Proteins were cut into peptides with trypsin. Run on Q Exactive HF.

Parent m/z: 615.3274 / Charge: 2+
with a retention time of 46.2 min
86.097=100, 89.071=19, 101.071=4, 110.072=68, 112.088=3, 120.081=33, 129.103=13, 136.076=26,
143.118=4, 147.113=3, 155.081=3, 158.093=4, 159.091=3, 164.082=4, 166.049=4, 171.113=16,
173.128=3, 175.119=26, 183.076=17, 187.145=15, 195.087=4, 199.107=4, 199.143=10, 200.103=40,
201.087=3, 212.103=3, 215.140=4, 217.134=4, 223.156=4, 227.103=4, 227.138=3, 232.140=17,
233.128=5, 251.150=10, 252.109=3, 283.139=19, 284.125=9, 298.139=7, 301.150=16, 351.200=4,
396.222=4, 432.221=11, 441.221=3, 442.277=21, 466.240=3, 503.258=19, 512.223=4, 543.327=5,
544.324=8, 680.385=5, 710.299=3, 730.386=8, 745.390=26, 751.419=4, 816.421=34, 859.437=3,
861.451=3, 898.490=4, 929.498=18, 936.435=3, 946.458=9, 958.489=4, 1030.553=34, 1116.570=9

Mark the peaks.
86.10 imm L/I, 200.10 b2, 1030.55 y10, 816.42 y8, 745.39 y7, 175.12 y1, 283.14 b3-H2O, 503.26 y5, 929.50 y9, 183.08 b2-NH3, 232.14 y2, 301.15 b3, 187.15 internal-TL-CO, 432.22 y4, 284.13 b3-NH3, 215.14 internal-TL, 396.22 b4-H2O, 101.07 imm Q, 158.09 y1-NH3, 201.09 internal-AE, 112.09 imm R-NH3

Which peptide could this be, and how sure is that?
* AQTLAELAAEGR, 99%